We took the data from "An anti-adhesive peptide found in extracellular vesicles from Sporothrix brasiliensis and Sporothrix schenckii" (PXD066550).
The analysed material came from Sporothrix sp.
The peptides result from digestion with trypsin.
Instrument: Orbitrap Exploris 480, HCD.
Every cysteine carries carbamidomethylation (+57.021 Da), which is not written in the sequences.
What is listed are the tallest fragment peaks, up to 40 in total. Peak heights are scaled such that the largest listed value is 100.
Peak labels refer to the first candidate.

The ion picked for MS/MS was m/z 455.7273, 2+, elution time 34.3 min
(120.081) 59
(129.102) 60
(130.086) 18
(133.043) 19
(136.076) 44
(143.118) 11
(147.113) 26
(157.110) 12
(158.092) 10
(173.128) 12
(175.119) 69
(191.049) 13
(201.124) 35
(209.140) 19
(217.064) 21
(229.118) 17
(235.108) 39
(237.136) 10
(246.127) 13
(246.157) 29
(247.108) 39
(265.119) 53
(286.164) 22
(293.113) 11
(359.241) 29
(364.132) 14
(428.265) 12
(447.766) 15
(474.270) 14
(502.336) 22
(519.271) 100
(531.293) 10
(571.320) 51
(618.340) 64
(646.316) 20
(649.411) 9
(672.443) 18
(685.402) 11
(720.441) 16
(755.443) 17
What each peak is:
mz,ion
175.119,y1
246.157,y2
359.241,y3
519.271,y4
618.340,y5
293.113,b2
157.110,y1-H2O
158.092,y1-NH3
265.119,a2
133.043,imm. C(cam)
136.076,imm. Y
Best candidate: EYVCIAR (prob. 99%)
Mods: only the fixed ones | Formula: C39H63N11O12S | Mass error: +2.4 ppm | Backbone bonds with an ion: 5 of 6 | Observed mass: 909.440 Da